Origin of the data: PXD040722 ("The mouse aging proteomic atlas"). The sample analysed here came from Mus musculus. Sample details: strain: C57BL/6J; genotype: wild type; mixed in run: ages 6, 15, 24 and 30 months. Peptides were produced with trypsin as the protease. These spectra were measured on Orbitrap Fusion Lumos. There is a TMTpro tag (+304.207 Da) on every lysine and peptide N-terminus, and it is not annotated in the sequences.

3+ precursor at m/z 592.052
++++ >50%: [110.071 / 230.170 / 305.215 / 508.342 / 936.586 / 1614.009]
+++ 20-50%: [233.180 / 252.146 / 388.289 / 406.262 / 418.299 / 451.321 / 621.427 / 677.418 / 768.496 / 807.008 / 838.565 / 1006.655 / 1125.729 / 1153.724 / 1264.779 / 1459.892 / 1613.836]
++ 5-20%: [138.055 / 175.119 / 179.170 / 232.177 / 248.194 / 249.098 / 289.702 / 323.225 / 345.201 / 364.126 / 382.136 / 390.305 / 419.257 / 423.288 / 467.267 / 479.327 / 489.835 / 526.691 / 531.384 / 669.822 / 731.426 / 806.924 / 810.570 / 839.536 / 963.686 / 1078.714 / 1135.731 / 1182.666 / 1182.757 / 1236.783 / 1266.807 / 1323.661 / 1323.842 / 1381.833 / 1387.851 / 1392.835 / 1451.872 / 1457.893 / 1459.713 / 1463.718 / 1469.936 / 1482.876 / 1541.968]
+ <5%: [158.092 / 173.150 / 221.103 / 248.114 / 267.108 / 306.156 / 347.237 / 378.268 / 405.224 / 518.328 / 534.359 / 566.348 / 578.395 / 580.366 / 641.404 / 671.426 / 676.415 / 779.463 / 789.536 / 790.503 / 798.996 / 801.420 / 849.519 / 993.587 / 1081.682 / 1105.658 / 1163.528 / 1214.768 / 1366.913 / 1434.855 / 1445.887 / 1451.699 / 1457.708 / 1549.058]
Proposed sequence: TKPAFIGK
Match confidence: 0.99
Other candidates: nothing close
PTMs: only the fixed ones
Elemental formula: C65[13C]21H143N13[15N]6O19
Matched intensity: 33%
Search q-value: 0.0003
Measured neutral mass: 1773.134 Da
Stretches of unproven order: none
Fragment assignments:
| m/z | ion |
|---|---|
| 305.22 | cleaved tag |
| 378.27 | a1 |
| 406.26 | b1 |
| 451.32 | y1 |
| 508.34 | y2 |
| 621.43 | y3 |
| 768.50 | y4 |
| 810.57 | a2 |
| 838.57 | b2 |
| 839.54 | y5 |
| 936.59 | y6 |
| 1006.66 | b4 |
| 1125.73 | a5 |
| 1153.72 | b5 |
| 1266.81 | b6 |
| 1323.84 | b7 |